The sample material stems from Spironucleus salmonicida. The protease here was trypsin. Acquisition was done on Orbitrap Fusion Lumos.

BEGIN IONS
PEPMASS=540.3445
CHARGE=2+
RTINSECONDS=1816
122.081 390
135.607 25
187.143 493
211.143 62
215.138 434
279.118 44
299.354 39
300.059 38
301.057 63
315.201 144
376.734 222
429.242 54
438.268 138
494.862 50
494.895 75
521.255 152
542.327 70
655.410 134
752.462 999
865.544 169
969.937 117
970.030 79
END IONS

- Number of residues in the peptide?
  10 amino acid residues.

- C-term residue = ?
  K, that is, lysine.

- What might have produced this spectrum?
  TIIPILNPAK
Estimated confidence: 99%

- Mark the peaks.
  y3 = 315.20; y4 = 429.24; y5 = 542.33; y6 = 655.41; y7 = 752.46; y7^2 = 376.73; y8 = 865.54; b2 = 215.14; a2 = 187.14; internal IP = 211.14; internal PILN = 438.27

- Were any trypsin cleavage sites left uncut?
  No missed sites.

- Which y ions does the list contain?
  y3, y4, y5, y6, y7 and y8.